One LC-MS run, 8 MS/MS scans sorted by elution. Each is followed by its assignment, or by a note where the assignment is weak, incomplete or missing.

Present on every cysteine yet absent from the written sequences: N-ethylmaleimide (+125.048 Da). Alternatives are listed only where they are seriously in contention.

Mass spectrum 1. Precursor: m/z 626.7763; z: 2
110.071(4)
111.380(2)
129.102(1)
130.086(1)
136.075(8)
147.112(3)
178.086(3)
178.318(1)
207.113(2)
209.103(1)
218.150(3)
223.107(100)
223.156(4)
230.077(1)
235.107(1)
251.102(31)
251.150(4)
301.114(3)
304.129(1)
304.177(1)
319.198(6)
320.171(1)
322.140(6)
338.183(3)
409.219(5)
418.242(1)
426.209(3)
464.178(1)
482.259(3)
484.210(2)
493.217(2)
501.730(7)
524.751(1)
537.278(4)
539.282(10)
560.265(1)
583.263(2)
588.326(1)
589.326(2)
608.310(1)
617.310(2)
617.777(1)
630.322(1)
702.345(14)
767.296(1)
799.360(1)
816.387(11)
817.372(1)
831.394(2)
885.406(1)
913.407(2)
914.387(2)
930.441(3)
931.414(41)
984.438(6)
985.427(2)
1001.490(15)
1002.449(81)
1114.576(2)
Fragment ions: 129.102 -> y1-H2O+ | 130.086 -> y1-NH3+ | 136.075 -> imm(Y) | 147.112 -> y1+ | 207.113 -> YA-CO internal | 218.150 -> y2+ | 223.107 -> a2+ | 230.077 -> N(+0.98)N internal | 235.107 -> YA internal | 251.102 -> b2+ | 301.114 -> AN(+0.98)N internal | 304.129 -> b3-H2O+ | 319.198 -> y3+ | 322.140 -> b3+ | 464.178 -> YAN(+0.98)N internal | 482.259 -> y4+ | 493.217 -> y9-NH3++ | 501.730 -> y9++ | 539.282 -> y5+ | 583.263 -> y10++ | 617.777 -> p-H2O++ | 702.345 -> y6+ | 799.360 -> y7-NH3+ | 816.387 -> y7+ | 913.407 -> y8-H2O+ | 914.387 -> y8-NH3+ | 931.414 -> y8+ | 984.438 -> y9-H2O+ | 985.427 -> y9-NH3+ | 1002.449 -> y9+
Proposed sequence: SYAN(+0.98)NYGYTAK
Probability: 75%
Other candidates: SYANN(+0.98)YGYTAK [25%]
The site of the modification is ambiguous.

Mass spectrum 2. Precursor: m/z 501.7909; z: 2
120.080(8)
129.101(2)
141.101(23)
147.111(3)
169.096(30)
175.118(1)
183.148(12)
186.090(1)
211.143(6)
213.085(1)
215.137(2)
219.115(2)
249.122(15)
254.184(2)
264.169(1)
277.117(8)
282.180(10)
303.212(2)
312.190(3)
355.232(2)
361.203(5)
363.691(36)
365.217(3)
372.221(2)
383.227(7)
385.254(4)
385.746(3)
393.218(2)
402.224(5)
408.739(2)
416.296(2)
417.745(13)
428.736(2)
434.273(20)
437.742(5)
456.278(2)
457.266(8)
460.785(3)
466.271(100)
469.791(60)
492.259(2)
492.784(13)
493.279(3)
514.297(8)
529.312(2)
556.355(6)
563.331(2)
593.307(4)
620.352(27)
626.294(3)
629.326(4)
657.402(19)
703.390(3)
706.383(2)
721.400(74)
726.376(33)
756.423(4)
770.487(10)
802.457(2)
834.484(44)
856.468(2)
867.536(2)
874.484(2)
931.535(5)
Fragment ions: 129.101 -> y1-H2O+ | 141.101 -> a2+ | 147.111 -> y1+ | 169.096 -> b2+ | 183.148 -> PI-CO internal | 211.143 -> PI internal | 215.137 -> IT internal | 254.184 -> a3+ | 264.169 -> b3-H2O+ | 282.180 -> b3+ | 303.212 -> y2+ | 312.190 -> PIT internal | 355.232 -> a4+ | 361.203 -> y6++ | 365.217 -> b4-H2O+ | 383.227 -> b4+ | 385.746 -> y7-CH4SO++ | 408.739 -> y7-H2O++ | 416.296 -> y3+ | 417.745 -> y7++ | 428.736 -> b8++ | 434.273 -> y8-CH4SO++ | 457.266 -> y8-H2O++ | 466.271 -> y8++ | 469.791 -> p-CH4SO++ | 492.784 -> p-H2O++ | 493.279 -> p-NH3++ | 556.355 -> y5-CH4SO+ | 563.331 -> y4+ | 620.352 -> y5+ | 629.326 -> PITGM(+15.99)L internal | 657.402 -> y6-CH4SO+ | 703.390 -> y6-H2O+ | 721.400 -> y6+ | 770.487 -> y7-CH4SO+ | 834.484 -> y7+ | 856.468 -> b8+ | 867.536 -> y8-CH4SO+ | 931.535 -> y8+
Proposed sequence: APITGM(+15.99)LRK
Probability: 99%
Chemical formula: C43H79N13O12S; Calculated monoisotopic mass: 1001.5692 Da; Precursor error: -1.9 ppm; Residues whose order the peaks leave open: none

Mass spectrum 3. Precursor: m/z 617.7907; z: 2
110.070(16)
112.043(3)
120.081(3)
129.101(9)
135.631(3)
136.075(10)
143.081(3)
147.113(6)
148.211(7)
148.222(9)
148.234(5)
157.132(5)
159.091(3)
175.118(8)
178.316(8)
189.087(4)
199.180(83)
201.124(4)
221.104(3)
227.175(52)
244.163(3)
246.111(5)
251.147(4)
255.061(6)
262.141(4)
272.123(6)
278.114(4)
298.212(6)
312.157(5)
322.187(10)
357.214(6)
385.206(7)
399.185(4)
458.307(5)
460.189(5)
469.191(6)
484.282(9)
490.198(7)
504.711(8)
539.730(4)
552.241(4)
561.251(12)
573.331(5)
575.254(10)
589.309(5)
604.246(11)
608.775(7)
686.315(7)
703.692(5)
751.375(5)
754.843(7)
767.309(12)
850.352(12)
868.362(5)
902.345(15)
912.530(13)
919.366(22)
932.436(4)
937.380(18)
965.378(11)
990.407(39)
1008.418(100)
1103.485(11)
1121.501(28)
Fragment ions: 129.101 -> y1-H2O+ | 136.075 -> imm(Y) | 147.113 -> y1+ | 199.180 -> a2+ | 227.175 -> b2+ | 262.141 -> y2+ | 278.114 -> YN internal | 298.212 -> b3+ | 460.189 -> y7-H2O++ | 469.191 -> y7++ | 490.198 -> y3+ | 504.711 -> y8++ | 552.241 -> y9-H2O++ | 561.251 -> y9++ | 604.246 -> y4+ | 767.309 -> y5+ | 850.352 -> y6+ | 919.366 -> y7-H2O+ | 937.380 -> y7+ | 990.407 -> y8-H2O+ | 1008.418 -> y8+ | 1103.485 -> y9-H2O+ | 1121.501 -> y9+
Proposed sequence: ILAST(-18.01)YNCDK
Probability: 70%
Other candidates: ILAS(-18.01)TYNCDK [20%]
The site of the modification is ambiguous.

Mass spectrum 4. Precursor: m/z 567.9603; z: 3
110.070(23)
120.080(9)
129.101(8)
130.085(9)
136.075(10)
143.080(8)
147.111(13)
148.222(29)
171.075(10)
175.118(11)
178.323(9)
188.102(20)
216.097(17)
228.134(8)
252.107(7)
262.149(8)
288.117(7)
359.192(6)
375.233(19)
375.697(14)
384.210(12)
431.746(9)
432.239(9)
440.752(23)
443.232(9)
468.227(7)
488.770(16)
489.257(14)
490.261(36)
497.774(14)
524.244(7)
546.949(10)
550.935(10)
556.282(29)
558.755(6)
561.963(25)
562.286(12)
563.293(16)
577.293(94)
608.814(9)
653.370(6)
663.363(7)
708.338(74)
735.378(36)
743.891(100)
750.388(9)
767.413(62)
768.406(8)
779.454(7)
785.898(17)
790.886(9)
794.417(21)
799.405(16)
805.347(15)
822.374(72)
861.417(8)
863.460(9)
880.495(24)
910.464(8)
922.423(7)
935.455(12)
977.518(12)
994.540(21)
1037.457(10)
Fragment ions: 175.118 -> y1+ | 188.102 -> a2+ | 216.097 -> b2+ | 228.134 -> LN internal | 262.149 -> y2+ | 375.233 -> y3+ | 375.697 -> b7-NH3++ | 384.210 -> b7++ | 431.746 -> b8-H2O++ | 432.239 -> b8-NH3++ | 440.752 -> b8++ | 443.232 -> b4+ | 468.227 -> y8++ | 488.770 -> b9-H2O++ | 489.257 -> b9-NH3++ | 490.261 -> y4+ | 497.774 -> b9++ | 562.286 -> p-NH3+++ | 563.293 -> b10++ | 577.293 -> y5+ | 653.370 -> b6+ | 708.338 -> y6+ | 735.378 -> y13-NH3++ | 743.891 -> y13++ | 750.388 -> b7-NH3+ | 767.413 -> b7+ | 785.898 -> y14-NH3++ | 794.417 -> y14++ | 805.347 -> y7-NH3+ | 822.374 -> y7+ | 863.460 -> b8-NH3+ | 880.495 -> b8+ | 935.455 -> y8+ | 977.518 -> b9-NH3+ | 994.540 -> b9+
Proposed sequence: NTARPLNLNMSDLSR
Probability: 99%
Chemical formula: C69H120N24O24S; Calculated monoisotopic mass: 1700.8628 Da; Precursor error: -2.2 ppm; Organism: Rhodotorula toruloides; Residues whose order the peaks leave open: A3-R4, P5-L6

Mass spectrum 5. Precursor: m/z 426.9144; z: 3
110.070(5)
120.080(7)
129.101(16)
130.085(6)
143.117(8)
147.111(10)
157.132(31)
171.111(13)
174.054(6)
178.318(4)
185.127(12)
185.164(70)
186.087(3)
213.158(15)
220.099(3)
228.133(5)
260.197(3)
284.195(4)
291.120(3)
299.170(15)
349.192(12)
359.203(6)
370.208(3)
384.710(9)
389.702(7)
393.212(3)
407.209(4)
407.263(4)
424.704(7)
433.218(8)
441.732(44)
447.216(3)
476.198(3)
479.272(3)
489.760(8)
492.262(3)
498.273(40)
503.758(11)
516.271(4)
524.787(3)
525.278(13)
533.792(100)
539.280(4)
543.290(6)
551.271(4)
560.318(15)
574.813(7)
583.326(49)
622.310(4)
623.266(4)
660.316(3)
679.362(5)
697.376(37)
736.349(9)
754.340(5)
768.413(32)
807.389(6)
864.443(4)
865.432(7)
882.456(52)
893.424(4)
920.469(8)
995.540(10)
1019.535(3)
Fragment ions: 110.070 -> imm(H) | 120.080 -> imm(F) | 129.101 -> y1-H2O+ | 130.085 -> y1-NH3+ | 143.117 -> VA-CO internal | 147.111 -> y1+ | 157.132 -> AL-CO internal | 171.111 -> VA internal | 185.127 -> AL internal | 185.164 -> a2+ | 186.087 -> NA internal | 213.158 -> b2+ | 228.133 -> LN internal | 260.197 -> y2+ | 284.195 -> b3+ | 291.120 -> HH(+15.99) internal | 299.170 -> ALN internal | 349.192 -> y5++ | 370.208 -> ALNA internal | 384.710 -> y6++ | 407.263 -> y3+ | 433.218 -> y7-NH3++ | 441.732 -> y7++ | 476.198 -> NAHH(+15.99) internal | 489.760 -> y8-NH3++ | 498.273 -> y8++ | 525.278 -> y9-NH3++ | 533.792 -> y9++ | 543.290 -> y4-NH3+ | 551.271 -> HH(+15.99)FL internal | 560.318 -> y4+ | 574.813 -> y10-NH3++ | 583.326 -> y10++ | 697.376 -> y5+ | 768.413 -> y6+ | 865.432 -> y7-NH3+ | 882.456 -> y7+ | 995.540 -> y8+ | 1019.535 -> b9+
Proposed sequence: IVALNAHH(+15.99)FLK
Probability: 90%
Chemical formula: C60H95N17O14; Calculated monoisotopic mass: 1277.7244 Da; Precursor error: -2.4 ppm; Residues whose order the peaks leave open: none

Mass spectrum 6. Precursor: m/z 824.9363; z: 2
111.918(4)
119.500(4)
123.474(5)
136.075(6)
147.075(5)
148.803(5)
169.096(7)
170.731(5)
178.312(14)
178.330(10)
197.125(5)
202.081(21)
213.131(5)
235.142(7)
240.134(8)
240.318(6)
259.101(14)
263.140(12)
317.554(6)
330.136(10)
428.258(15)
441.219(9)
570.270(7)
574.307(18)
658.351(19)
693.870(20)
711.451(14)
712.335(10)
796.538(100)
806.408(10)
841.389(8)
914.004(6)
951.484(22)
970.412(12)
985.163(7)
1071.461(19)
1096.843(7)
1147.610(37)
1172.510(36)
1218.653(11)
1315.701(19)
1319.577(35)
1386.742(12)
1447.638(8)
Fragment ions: 136.075 -> imm(Y) | 235.142 -> a2+ | 240.134 -> APA internal | 263.140 -> b2+ | 428.258 -> y4+ | 574.307 -> y11++ | 658.351 -> y13++ | 693.870 -> y14++ | 951.484 -> y9+ | 1147.610 -> y11+ | 1218.653 -> y12+ | 1315.701 -> y13+ | 1386.742 -> y14+
Proposed sequence: YVAPAPVSSSYVPVGR
Probability: 90%
Chemical formula: C76H117N19O22; Calculated monoisotopic mass: 1647.8621 Da; Precursor error: -2.4 ppm; Residues whose order the peaks leave open: Y1-V2, P6-V7, S8-V12, P13-R16

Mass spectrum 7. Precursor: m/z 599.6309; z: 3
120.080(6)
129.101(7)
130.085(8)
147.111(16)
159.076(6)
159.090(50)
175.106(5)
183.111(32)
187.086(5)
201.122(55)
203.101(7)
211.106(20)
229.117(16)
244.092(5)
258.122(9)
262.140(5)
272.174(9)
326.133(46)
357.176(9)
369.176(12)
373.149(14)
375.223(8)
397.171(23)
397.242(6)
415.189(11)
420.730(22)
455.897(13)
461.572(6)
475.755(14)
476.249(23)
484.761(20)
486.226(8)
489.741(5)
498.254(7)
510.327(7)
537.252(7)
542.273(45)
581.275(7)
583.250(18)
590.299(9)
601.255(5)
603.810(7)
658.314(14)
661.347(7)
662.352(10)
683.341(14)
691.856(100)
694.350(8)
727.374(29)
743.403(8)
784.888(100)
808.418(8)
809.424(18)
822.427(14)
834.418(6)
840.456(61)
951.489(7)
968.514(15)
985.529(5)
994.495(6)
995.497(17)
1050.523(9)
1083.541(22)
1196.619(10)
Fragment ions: 129.101 -> y1-H2O+ | 130.085 -> y1-NH3+ | 147.111 -> y1+ | 159.090 -> imm(W) | 201.122 -> a2+ | 211.106 -> b2-H2O+ | 229.117 -> b2+ | 244.092 -> DQ internal | 258.122 -> AW internal | 262.140 -> y2+ | 326.133 -> b3-H2O+ | 357.176 -> LDQ internal | 373.149 -> DAW internal | 375.223 -> y3+ | 397.171 -> b4-H2O+ | 420.730 -> y7++ | 475.755 -> y8-H2O++ | 476.249 -> y8-NH3++ | 484.761 -> y8++ | 542.273 -> y9++ | 583.250 -> b5-H2O+ | 590.299 -> y10-NH3++ | 601.255 -> b5+ | 683.341 -> y11-NH3++ | 691.856 -> y11++ | 694.350 -> PPRDLD internal | 727.374 -> y12++ | 743.403 -> y6+ | 784.888 -> y13++ | 834.418 -> y14++ | 840.456 -> y7+ | 951.489 -> y8-NH3+ | 968.514 -> y8+ | 1083.541 -> y9+ | 1196.619 -> y10+
Proposed sequence: EVDAWLDQPPRDLDK
Probability: 99%
Chemical formula: C79H121N21O27; Calculated monoisotopic mass: 1795.8741 Da; Precursor error: -1.8 ppm; Residues whose order the peaks leave open: P10-D12

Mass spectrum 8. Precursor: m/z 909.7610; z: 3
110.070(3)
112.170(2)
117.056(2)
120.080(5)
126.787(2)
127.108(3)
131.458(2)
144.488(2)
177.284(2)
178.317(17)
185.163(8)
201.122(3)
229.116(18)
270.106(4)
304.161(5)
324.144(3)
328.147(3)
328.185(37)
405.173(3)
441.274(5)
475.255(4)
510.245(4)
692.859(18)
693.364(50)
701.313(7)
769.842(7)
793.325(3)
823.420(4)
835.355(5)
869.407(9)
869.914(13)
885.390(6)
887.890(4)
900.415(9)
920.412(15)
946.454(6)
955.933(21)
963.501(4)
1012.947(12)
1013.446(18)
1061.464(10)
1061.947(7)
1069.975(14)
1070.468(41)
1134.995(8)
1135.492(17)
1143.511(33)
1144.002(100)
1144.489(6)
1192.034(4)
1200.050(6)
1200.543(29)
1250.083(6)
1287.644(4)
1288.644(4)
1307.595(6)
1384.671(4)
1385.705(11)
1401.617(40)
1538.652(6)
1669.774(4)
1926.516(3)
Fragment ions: 110.070 -> imm(H) | 120.080 -> imm(F) | 201.122 -> a2+ | 229.116 -> b2+ | 304.161 -> y2+ | 328.185 -> b3+ | 441.274 -> b4+ | 475.255 -> DVIF internal | 701.313 -> y12++ | 769.842 -> y13++ | 835.355 -> y14++ | 920.412 -> y16++ | 946.454 -> y8+ | 955.933 -> y17++ | 1013.446 -> y18++ | 1061.464 -> y19-H2O++ | 1061.947 -> y19-NH3++ | 1070.468 -> y19++ | 1134.995 -> y20-H2O++ | 1135.492 -> y20-NH3++ | 1144.002 -> y20++ | 1192.034 -> y21-NH3++ | 1200.543 -> y21++ | 1250.083 -> y22++ | 1307.595 -> y23++ | 1401.617 -> y12+
Proposed sequence: LDVIFNN(+0.98)AGIMHPQDDNALNTEER
Probability: 70%
Other candidates: LDVIFN(+0.98)NAGIMHPQDDNALNTEER [30%]
The site of the modification is ambiguous.

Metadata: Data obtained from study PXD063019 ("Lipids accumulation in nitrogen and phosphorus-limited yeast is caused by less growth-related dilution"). Species listed for the study: Yarrowia lipolytica and Rhodotorula toruloides. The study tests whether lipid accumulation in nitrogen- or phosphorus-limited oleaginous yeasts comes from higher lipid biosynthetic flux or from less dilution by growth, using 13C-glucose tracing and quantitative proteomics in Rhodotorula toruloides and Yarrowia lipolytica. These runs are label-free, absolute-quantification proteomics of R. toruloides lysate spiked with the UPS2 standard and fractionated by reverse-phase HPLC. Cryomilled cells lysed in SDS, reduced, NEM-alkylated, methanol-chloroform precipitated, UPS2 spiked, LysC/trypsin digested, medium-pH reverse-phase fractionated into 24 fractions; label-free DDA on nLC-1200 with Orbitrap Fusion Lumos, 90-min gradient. Conditions of this sample: strain: IFO0880; material: cells; method: label-free data-dependent acquisition, Orbitrap Fusion Lumos. Digestion of the proteins employed trypsin. How were the ions fragmented? By HCD.